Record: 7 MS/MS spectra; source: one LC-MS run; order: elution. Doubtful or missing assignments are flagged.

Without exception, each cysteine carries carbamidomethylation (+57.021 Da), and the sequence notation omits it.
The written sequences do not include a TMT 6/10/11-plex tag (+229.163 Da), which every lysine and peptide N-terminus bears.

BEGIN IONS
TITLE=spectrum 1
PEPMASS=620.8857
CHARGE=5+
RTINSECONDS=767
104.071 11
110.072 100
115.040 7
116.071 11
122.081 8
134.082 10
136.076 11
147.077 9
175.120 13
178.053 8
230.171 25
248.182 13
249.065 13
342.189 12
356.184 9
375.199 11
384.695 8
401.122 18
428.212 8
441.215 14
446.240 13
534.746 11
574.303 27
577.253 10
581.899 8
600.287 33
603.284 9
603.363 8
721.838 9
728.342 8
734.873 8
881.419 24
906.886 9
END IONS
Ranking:
#1 SEQHGSSSGLSSSYGQHGSGSHQSSGHGR isolated at M+2, 0.90
Modified residues: only the fixed ones
Elemental formula: C120[13C]4H189N44[15N]O49
Share of listed intensity explained: 59%
From protein: Hornerin (HRNR, Q86YZ3)
Protein positions: 739-767
Order not fixed by the main ion series: S1-E2, S7-S11, S12-H17, G18-H22, S24-G28
Ion assignments: immonium H = 110.072; y6 = 600.287; b3 = 574.303; cleaved tag = 230.171; b2 = 446.240; y1 = 175.120; immonium Y = 136.076; b9-H2O++ = 534.746; y12++ = 577.253; b13-H2O++ = 721.838; y18++ = 906.886; b4++ = 356.184; b5++ = 384.695; y7 = 728.342; b6++ = 428.212

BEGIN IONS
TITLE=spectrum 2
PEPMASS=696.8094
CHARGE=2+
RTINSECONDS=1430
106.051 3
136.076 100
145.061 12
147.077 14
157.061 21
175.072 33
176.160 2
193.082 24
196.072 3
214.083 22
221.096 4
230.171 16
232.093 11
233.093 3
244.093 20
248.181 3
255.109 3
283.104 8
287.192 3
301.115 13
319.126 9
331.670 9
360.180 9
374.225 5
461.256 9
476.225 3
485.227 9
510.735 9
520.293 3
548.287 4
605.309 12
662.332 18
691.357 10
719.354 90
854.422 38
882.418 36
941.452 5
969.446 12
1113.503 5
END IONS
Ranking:
#1 GSSSGGGYSSGSSS, 0.99
Modified residues: only the fixed ones
Elemental formula: C51[13C]4H86N15[15N]O26
Share of listed intensity explained: 78%
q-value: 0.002
From protein: Keratin, type II cytoskeletal 2 epidermal (KRT2, P35908)
Protein positions: 525-538
Cleavage: one end was not made by the enzyme
Order not fixed by the main ion series: S10-G11
Ion assignments: immonium Y = 136.076; b7 = 719.354; a8 = 854.422; b8 = 882.418; y2-H2O = 175.072; y2 = 193.082; int SSG-H2O = 214.083; b6 = 662.332; cleaved tag = 230.171; b5 = 605.309; b9 = 969.446; int SG = 145.061; int SSG = 232.093; a7 = 691.357; b3 = 461.256; y4-H2O = 319.126; a9 = 941.452; b2 = 374.225; b11 = 1113.503; b4 = 548.287; a4 = 520.293; y1 = 106.051; b1 = 287.192

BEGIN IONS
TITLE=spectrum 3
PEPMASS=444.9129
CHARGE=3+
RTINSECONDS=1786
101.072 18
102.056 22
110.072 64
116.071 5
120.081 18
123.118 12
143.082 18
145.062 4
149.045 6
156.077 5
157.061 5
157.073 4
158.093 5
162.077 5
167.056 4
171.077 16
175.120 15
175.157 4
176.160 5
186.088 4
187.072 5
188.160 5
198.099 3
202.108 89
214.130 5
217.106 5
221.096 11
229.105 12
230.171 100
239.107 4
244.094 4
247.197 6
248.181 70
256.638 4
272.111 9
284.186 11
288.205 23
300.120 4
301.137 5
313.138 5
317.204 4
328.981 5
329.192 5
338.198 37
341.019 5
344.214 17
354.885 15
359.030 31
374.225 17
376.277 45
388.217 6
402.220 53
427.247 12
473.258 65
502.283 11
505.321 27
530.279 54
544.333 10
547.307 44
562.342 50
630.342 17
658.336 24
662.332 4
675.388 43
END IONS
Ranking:
#1 GDAGQP[+15.9949]GEK, 0.90
Modified residues: oxidation on P6
Elemental formula: C50[13C]8H95N13[15N]2O20
Share of listed intensity explained: 50%
From protein: Collagen alpha-1(III) chain (Col3a1, P08121)
Protein positions: 923-931
Order not fixed by the main ion series: G1-D2
Ion assignments: cleaved tag = 230.171; b3 = 473.258; b4 = 530.279; b2 = 402.220; y3 = 562.342; y1 = 376.277; y4 = 675.388; y4++ = 338.198; y2 = 505.321; b5 = 658.336; immonium E = 102.056; immonium Q = 101.072; a2 = 374.225; a5 = 630.342; a4 = 502.283; y3-H2O = 544.333; y4-H2O++ = 329.192; int P[+15.9949]GE = 300.120; int DAG = 244.094

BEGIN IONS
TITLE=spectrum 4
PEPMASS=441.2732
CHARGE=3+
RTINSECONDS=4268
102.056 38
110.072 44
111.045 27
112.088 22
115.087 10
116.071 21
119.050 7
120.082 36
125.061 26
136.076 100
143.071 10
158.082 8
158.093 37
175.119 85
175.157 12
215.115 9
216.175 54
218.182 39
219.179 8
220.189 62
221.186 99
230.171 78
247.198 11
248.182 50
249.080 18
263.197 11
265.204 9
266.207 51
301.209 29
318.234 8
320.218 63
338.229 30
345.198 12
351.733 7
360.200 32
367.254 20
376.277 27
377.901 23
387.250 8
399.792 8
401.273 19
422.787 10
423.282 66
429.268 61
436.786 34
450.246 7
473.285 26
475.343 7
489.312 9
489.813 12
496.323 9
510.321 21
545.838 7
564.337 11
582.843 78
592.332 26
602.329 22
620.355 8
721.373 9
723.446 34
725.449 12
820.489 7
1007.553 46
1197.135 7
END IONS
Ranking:
#1 DKAVFAGR, 0.99
Modified residues: only the fixed ones
Elemental formula: C54[13C]8H102N14[15N]2O15
Share of listed intensity explained: 21%
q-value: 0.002
From protein: Beta-enolase (Eno3, P21550)
Protein positions: 419-426
Cleavage: one end was not made by the enzyme
Order not fixed by the main ion series: none
Ion assignments: y1 = 175.119; cleaved tag = 230.171; y1-NH3 = 158.093; immonium F = 120.082; b4++ = 436.786; immonium R-NH3 = 112.088; b5++ = 510.321; b1 = 345.198; y7++ = 489.312; y2-NH3 = 215.115; b3++ = 387.250; y6 = 620.355; b6++ = 545.838; b2++ = 351.733; y4 = 450.246

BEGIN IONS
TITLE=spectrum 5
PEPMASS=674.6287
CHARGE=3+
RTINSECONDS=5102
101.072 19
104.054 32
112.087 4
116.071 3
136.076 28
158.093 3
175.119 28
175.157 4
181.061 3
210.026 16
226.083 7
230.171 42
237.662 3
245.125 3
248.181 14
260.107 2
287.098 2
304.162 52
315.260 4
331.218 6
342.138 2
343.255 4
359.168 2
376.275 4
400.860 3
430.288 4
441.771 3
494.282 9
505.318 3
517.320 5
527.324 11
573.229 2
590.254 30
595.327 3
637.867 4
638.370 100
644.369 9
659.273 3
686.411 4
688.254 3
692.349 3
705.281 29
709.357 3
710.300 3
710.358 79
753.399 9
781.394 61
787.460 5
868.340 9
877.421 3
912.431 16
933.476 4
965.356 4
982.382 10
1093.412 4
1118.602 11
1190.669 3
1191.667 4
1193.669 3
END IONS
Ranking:
#1 TYTDAMQNYN[+0.9840]GNDER, 0.99
Modified residues: deamidation on N10
Elemental formula: C80[13C]4H125N22[15N]O33S
Share of listed intensity explained: 66%
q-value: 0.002
From protein: Tetraspanin-7 (Tspan7, Q62283)
Protein positions: 123-137
Order not fixed by the main ion series: G11-D13
Ion assignments: b4 = 710.358; b5 = 781.394; y2 = 304.162; cleaved tag = 230.171; immonium M = 104.054; y5 = 590.254; y6 = 705.281; immonium Y = 136.076; y1 = 175.119; immonium Q = 101.072; b6 = 912.431; y8 = 982.382; a5 = 753.399; b2 = 494.282; y7 = 868.340; b1 = 331.218; immonium R-NH3 = 112.087; y9-NH3 = 1093.412; y8-NH3 = 965.356; b3 = 595.327; y1-NH3 = 158.093; y6-NH3 = 688.254; b4-H2O = 692.349; y5-NH3 = 573.229; int N[+0.9840]GN = 287.098; int MQ = 260.107

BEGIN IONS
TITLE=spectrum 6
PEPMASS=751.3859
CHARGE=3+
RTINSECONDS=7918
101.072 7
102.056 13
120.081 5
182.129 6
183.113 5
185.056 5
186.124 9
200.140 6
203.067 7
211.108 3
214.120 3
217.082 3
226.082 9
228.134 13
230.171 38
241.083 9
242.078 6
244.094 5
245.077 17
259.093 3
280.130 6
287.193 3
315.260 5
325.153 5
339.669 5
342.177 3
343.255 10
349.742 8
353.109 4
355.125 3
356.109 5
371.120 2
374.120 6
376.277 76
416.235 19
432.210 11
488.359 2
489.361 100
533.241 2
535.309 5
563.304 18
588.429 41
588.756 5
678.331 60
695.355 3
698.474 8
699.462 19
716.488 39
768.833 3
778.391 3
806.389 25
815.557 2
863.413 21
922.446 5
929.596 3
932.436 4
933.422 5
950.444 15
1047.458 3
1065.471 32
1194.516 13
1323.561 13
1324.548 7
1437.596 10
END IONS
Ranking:
#1 GEFDQGSDEENVQVLK, 0.99
Modified residues: only the fixed ones
Elemental formula: C91[13C]8H156N22[15N]2O35
Share of listed intensity explained: 86%
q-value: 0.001
From protein: Chymotrypsinogen B (Ctrb1, Q9CR35)
Protein positions: 87-102
Cleavage: one end was not made by the enzyme
Order not fixed by the main ion series: none
Ion assignments: y2 = 489.361; y1 = 376.277; b4 = 678.331; y3 = 588.429; y4 = 716.488; cleaved tag = 230.171; b8 = 1065.471; b5 = 806.389; b6 = 863.413; y4-NH3 = 699.462; b2 = 416.235; b3 = 563.304; int DE = 245.077; b7 = 950.444; immonium E = 102.056; b9 = 1194.516; int VQ = 228.134; b10 = 1323.561; b11 = 1437.596; int EE-H2O = 241.083; int NV-CO = 186.124; y4-H2O = 698.474; immonium Q = 101.072; int SD = 203.067; int VQ-CO = 200.140; int DEE = 374.120; immonium F = 120.081; b7-NH3 = 933.422; a7 = 922.446; int DQ = 244.094; int SD-H2O = 185.056; int DEE-H2O = 356.109; a3 = 535.309; b7-H2O = 932.436; int NV = 214.120; int NVQ = 342.177; b8-H2O = 1047.458; y6 = 929.596; int EE = 259.093; a5 = 778.391; int DE-CO = 217.082; b1 = 287.193; y5 = 815.557

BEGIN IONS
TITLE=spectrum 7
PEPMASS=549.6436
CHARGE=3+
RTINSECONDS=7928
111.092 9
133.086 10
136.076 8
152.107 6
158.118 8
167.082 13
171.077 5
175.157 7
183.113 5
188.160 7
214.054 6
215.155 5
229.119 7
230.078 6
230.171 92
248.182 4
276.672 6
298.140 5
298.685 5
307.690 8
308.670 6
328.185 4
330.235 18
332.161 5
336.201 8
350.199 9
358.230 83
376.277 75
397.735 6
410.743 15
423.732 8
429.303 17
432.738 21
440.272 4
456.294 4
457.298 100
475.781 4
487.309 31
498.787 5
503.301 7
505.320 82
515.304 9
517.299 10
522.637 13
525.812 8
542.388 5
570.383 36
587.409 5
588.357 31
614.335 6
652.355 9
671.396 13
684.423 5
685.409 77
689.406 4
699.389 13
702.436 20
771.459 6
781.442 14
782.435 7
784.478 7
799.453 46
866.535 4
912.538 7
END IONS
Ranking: no peptide assigned

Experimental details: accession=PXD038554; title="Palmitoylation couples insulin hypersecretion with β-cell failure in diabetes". The material is from Mus musculus. The study asks how the depalmitoylation enzyme APT1 (Lypla1) shapes insulin secretion and β-cell failure in diabetes. Palmitoylated proteins were enriched by acyl-resin assisted capture from pancreatic islets of APT1 global knockout mice and profiled by TMT-labelled proteomics to find APT1 substrates, leading to Scamp1. Islet lysates blocked with MMTS, palmitoylated proteins captured on thiopropyl-sepharose with hydroxylamine cleavage (acyl-RAC), trypsin digested, TMT10plex labelled, nano-LC-MS/MS on Q Exactive HF. Recorded for this sample: material: pancreatic islets; extract: acyl-RAC palmitoylated protein enrichment. Protease: trypsin. For these measurements the instrument was Q Exactive HF.